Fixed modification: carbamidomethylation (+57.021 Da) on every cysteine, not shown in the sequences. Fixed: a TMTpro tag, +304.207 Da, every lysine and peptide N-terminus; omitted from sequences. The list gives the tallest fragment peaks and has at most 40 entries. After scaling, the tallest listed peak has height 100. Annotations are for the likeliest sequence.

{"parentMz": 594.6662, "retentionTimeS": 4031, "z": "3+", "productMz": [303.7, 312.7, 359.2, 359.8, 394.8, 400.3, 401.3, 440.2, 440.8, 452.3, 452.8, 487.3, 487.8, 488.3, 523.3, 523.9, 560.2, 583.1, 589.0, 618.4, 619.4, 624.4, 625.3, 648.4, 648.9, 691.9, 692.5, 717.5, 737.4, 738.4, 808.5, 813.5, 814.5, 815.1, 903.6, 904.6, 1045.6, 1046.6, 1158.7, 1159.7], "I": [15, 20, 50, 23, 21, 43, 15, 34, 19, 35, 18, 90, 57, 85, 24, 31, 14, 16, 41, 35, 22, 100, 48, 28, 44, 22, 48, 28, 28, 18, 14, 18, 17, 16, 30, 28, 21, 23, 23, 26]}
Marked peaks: {"400.3": "y4", "487.3": "y5 +S", "624.4": "y6 +H", "312.7": "y6++", "737.4": "y7 +L", "808.5": "y8 +A", "440.2": "y9++ +A", "583.1": "y12++ +VAD", "618.4": "b3 +AEL", "717.5": "b4 +V", "394.8": "b5++ +A", "903.6": "b6 +D", "487.8": "b7++ +A", "1045.6": "b8 +A", "523.3": "b8++", "1158.7": "b9 +L", "648.4": "b10++ +H", "691.9": "b11++ +S", "589.0": "prec-H2O+++", "401.3": "y4 isotope", "625.3": "y6 isotope"}
Top hit: AELVADAALHSPAGR
Certainty: firm, 99%
Chemical formula: C71[13C]7H129N21[15N]2O24
Monoisotopic mass: 1780.9756 Da
Mass error: +0.6 ppm
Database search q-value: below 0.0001
Protein match: Molybdopterin molybdenumtransferase (KY5_3382c, A0A291Q9C8)
Order not shown by the fragments: A1-L3, P12-R15

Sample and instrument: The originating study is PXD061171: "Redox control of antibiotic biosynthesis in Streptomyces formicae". Taxon: Streptomyces formicae. Recorded for this sample: material: whole-cell biomass; medium: SFM agar; time: 5 days growth. The protein sample was treated with trypsin for digestion. MS2 spectra: CID, acquired on Orbitrap Eclipse. Fragment tolerance: 0.5 m/z.